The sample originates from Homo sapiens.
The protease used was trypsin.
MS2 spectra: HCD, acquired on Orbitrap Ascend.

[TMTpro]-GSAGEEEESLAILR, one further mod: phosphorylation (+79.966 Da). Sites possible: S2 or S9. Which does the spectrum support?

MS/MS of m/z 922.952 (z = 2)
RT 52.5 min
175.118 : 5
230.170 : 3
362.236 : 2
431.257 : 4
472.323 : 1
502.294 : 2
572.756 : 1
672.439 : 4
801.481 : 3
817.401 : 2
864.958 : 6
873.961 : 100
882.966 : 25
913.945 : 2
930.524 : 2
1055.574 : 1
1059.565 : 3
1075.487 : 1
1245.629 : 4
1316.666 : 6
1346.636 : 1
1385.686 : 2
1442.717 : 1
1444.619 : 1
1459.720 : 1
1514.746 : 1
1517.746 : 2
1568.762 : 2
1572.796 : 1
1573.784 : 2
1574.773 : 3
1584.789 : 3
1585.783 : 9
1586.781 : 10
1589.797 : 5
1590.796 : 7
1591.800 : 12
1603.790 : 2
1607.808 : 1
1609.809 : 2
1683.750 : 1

The modified site is S2, giving [TMTpro]-GS[Phospho]AGEEEESLAILR. The signal assigned to y6 at 672.439, y11 at 1245.629 and y12 at 1316.666 is compatible with S2 and not with S9.

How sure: near certain, 99%
Annotation: y1 at 175.118; y4 at 472.323; y6 at 672.439; y7 at 801.481; y8 at 930.524; y9 at 1059.565; y11 at 1245.629; y12 at 1316.666; b1 at 362.236; b11 at 1444.619; y13-H3PO4 at 1385.686; b2-H3PO4 at 431.257; b3-H3PO4 at 502.294; b6-H3PO4 at 817.401; b8-H3PO4 at 1075.487; b11-H3PO4 at 1346.636; b12-H3PO4 at 1459.720; b13-H3PO4 at 1572.796; p-H3PO4^2 at 873.961; p-H2O^2 at 913.945